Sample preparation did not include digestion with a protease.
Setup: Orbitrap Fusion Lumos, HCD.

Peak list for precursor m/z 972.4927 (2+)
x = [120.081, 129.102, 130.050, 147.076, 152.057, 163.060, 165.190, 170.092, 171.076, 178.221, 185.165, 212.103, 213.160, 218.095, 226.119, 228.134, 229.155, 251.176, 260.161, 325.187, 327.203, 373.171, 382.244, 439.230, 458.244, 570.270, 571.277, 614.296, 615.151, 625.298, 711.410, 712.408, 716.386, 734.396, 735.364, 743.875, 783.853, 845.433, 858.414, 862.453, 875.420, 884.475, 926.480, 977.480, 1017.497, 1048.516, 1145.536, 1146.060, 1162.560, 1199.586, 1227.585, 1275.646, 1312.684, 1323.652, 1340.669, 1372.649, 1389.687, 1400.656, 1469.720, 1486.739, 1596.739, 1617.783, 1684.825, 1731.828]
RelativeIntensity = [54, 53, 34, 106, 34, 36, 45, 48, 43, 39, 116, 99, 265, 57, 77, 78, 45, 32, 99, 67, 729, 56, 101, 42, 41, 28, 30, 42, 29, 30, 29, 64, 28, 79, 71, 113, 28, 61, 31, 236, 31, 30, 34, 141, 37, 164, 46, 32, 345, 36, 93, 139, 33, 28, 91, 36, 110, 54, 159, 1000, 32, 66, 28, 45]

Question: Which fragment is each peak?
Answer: y1 (147.076); y2 (260.161); y6 (734.396); y7 (862.453); y8 (977.480); y9 (1048.516); y10 (1162.560); y11 (1275.646); y12 (1389.687); y13 (1486.739); y13^2 (743.875); y14 (1617.783); y15 (1731.828); b2 (213.160); b3 (327.203); b4 (458.244); b15 (1684.825); y1-17 (130.050); y7-17 (845.433); y10-17 (1145.536); y12-17 (1372.649); y13-17 (1469.720); y13-17^2 (735.364); a2 (185.165); int PN (212.103); int LN (228.134); int PNL (325.187); int PNLN (439.230); int PNLNAD (625.298); imm(F) (120.081)

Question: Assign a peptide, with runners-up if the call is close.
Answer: VLNMPNLNADQRNGFIQ [high]

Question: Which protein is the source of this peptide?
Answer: Immunoglobulin G-binding protein A (spa, P38507, Staphylococcus aureus), residues 50 to 66.

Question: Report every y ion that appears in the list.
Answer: y1, y2, y6, y7, y8, y9, y10, y11, y12, y13, y14 and y15.